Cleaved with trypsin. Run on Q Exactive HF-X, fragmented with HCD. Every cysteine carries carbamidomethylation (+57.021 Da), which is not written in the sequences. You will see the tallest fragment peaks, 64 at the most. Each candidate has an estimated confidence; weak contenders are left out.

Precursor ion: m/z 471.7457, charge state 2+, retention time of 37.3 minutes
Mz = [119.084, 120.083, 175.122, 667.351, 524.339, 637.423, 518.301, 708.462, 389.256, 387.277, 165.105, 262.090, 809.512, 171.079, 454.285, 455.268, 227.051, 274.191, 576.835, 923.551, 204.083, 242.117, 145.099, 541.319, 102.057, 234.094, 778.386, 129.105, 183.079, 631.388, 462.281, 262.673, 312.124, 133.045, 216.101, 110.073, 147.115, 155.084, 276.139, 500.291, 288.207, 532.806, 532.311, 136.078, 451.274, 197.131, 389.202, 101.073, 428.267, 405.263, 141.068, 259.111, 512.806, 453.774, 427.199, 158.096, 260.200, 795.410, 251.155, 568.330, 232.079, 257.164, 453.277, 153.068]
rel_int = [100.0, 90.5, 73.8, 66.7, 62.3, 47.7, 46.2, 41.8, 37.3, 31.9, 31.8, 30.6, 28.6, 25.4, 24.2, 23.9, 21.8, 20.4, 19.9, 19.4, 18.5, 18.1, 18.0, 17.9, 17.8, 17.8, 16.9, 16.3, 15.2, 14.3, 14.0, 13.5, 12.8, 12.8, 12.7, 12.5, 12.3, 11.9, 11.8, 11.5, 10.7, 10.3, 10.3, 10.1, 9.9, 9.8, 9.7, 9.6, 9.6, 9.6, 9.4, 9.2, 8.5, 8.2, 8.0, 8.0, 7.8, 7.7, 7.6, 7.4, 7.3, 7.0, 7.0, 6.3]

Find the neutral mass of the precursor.
941.477 Da, the result of (m/z minus 1.00728) times 2.

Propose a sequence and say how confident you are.
* FQSEYLR 98%

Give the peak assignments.
imm F at 120.083 | y1 at 175.122 | y5 at 667.351 | imm E at 102.057 | y6-17 at 778.386 | b2 at 276.139 | y2 at 288.207 | imm Y at 136.078 | y3 at 451.274 | y6-18(2+) at 389.202 | imm Q at 101.073 | b2-17 at 259.111 | y1-17 at 158.096 | y6 at 795.410